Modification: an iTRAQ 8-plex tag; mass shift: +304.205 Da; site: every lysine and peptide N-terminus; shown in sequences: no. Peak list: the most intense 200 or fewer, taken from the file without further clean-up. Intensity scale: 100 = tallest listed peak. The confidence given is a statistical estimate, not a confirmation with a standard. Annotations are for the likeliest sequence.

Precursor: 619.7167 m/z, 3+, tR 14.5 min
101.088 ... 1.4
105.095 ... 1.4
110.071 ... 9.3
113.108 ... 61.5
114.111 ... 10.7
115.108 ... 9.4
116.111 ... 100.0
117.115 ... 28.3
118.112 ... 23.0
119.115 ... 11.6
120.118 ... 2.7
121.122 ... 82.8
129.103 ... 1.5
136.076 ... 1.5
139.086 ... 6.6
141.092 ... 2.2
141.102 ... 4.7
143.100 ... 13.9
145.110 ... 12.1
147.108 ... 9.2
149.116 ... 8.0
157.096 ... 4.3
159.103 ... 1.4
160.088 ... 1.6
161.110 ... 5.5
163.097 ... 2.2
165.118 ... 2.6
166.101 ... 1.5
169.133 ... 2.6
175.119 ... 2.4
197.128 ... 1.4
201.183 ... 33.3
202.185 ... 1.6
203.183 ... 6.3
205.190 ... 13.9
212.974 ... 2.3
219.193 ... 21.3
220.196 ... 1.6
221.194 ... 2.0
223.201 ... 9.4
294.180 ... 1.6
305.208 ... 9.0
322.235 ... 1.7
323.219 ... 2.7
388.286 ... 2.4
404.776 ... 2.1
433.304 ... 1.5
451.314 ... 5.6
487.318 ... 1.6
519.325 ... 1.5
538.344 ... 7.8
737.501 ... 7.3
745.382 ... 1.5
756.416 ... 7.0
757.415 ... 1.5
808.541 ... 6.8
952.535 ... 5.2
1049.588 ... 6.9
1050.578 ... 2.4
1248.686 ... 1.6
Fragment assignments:
- 113.108: reporter ion
- 114.111: reporter ion
- 115.108: reporter ion
- 116.111: reporter ion
- 117.115: reporter ion
- 118.112: reporter ion
- 119.115: reporter ion
- 120.118: reporter ion
- 121.122: reporter ion
- 305.208: intact tag
- 404.776: b2(2+)
- 433.304: y1-H2O
- 451.314: y1
- 538.344: y2
- 737.501: b1
- 756.416: y4
- 757.415: y4 isotope
- 808.541: b2
- 952.535: y6
- 1049.588: y7
Candidate sequences:
#1 KAPPVSMSK [99%]
Modified residues: only the fixed ones; Molecular formula: C62[13C]21H145N20[15N]3O21S; Calculated mass: 1856.1322 Da; Precursor mass error: -2.1 ppm; Explained intensity: 65%; Measured neutral mass: 1856.128 Da; Order not fixed by the main ion series: P4-V5, S6-M7

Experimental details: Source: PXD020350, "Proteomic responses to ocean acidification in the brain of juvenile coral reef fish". The sample derives from Acanthochromis polyacanthus. Recorded for this sample: material: whole brain; time: juvenile, 5 weeks old; extract: protein, tryptic peptides, SCX fractionated; mixed channels: control and elevated CO2 (short-term, long-term, inter-generational) for sensitive and tolerant parental phenotypes. Digested with trypsin. Instrument for these spectra: Q Exactive HF.